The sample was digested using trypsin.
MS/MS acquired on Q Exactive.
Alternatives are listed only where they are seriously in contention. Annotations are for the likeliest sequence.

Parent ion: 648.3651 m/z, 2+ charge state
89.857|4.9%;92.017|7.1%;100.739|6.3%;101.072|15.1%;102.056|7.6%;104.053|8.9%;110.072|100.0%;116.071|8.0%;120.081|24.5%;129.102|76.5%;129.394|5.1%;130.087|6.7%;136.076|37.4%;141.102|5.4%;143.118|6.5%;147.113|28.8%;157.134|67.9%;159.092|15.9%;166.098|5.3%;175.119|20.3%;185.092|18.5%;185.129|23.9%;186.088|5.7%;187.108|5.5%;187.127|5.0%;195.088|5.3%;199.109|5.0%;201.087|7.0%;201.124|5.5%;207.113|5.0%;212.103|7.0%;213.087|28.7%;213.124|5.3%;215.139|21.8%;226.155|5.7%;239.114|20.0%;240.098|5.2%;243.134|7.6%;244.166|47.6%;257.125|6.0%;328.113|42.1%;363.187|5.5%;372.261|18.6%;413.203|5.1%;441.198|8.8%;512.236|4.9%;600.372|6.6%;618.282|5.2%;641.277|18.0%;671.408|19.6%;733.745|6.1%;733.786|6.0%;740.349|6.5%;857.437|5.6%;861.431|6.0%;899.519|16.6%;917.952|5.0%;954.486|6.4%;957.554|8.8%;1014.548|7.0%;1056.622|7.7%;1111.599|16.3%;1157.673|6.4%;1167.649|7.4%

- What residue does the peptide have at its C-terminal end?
  K (lysine).

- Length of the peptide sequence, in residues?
  Residue count: 12.

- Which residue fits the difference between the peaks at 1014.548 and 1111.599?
  A residue mass of 97.053, that of proline (P), matches the observed gap of 97.051.

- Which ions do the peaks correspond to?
  147.113 = y1 +K; 244.166 = y2 +P; 372.261 = y3 +K; 600.372 = y5 +EV; 671.408 = y6 +A; 899.519 = y8 +DL; 1014.548 = y9 +D; 1111.599 = y10 +P; 185.129 = b2 +AL; 512.236 = b5 +PDD; 129.102 = y1-H2O; 130.087 = y1-NH3; 226.155 = y2-H2O; 157.134 = a2; 328.113 = PDD internal; 441.198 = LPDD internal; 641.277 = PDDLAE internal; 102.056 = imm E

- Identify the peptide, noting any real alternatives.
  ALPDDLAEVKPK 99%

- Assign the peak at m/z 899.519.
  The peak at m/z 899.519 is assigned to y8, which represents the last 8 residues (DLAEVKPK), charge 1+.

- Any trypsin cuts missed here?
  No missed sites.